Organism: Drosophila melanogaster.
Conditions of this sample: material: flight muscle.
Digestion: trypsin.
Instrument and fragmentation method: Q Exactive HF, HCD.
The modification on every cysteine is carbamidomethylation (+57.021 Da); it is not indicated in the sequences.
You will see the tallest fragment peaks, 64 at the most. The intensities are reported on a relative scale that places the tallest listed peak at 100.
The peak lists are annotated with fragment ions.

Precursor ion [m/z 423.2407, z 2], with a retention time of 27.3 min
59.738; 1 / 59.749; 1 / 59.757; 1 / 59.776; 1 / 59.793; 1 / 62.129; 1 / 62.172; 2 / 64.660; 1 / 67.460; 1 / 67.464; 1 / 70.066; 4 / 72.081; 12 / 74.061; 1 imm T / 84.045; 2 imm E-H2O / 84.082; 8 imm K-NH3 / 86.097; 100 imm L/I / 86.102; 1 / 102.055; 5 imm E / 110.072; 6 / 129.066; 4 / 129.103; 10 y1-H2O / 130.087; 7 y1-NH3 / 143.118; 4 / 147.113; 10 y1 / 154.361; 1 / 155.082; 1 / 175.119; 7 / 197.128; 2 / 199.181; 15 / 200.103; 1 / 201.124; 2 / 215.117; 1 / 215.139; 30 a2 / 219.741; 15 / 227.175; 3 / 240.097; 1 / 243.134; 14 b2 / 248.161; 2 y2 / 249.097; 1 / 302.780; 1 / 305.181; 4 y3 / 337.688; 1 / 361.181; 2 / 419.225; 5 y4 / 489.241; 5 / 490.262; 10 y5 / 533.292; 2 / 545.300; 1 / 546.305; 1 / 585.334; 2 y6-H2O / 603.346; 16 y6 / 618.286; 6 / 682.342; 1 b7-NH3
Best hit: LEIANGTK
Match probability: 99%
PTMs: none
Molecular formula: C36H64N10O13
Monoisotopic mass: 844.4654 Da
Error: +1.7 ppm
Explained intensity: 66%
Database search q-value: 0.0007
Order taken from the database: L1-E2